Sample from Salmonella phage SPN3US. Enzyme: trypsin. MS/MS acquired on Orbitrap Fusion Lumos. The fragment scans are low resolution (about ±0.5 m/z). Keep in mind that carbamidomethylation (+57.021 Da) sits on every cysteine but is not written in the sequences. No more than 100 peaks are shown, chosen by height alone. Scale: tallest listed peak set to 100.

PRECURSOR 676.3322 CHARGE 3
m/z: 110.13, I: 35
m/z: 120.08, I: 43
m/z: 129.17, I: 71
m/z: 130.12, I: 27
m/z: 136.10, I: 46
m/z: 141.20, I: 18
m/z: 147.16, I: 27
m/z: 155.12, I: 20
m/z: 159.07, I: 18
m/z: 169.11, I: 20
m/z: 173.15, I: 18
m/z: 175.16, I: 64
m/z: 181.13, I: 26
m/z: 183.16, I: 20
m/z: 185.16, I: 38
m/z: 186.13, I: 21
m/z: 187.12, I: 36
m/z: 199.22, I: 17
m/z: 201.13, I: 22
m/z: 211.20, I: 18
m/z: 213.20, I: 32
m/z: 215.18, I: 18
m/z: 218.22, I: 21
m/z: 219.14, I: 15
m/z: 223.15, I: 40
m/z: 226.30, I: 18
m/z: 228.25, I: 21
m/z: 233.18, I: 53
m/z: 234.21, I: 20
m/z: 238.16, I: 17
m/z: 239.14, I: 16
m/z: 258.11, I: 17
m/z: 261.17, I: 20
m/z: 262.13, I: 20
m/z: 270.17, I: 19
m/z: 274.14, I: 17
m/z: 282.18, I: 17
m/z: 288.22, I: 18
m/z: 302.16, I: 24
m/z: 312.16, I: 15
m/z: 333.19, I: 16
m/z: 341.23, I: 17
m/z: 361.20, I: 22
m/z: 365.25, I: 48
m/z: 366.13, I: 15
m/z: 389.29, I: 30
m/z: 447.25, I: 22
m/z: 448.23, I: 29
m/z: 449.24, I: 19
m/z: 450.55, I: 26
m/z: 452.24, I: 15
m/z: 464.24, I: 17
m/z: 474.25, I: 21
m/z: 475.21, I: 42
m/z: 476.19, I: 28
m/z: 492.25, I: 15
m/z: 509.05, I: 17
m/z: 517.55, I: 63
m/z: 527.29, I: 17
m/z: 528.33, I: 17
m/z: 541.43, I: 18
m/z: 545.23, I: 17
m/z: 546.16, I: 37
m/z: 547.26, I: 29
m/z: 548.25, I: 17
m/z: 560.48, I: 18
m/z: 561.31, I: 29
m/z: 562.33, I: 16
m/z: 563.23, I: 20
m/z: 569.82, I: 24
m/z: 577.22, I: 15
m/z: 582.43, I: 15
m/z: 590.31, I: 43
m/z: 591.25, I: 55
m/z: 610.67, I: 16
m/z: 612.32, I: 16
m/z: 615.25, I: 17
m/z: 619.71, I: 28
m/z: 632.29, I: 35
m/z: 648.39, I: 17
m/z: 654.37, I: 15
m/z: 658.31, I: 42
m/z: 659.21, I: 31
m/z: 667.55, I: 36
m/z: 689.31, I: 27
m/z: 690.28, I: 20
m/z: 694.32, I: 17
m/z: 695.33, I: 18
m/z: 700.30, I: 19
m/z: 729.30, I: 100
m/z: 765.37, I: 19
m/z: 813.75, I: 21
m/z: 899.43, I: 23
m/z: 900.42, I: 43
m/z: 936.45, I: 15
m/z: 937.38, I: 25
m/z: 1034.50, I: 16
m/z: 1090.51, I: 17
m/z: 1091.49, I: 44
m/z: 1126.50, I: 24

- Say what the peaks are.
  175.16 y1
389.29 y3
561.31 y5
632.29 y6
729.30 y7
365.25 y7 2+
187.12 b2
288.22 b3
169.11 b2-H2O
270.17 b3-H2O
159.07 a2
110.13 H immonium
120.08 F immonium

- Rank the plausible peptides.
  GETLAFAGHTDVVPAGDVDR (prob. 0.99)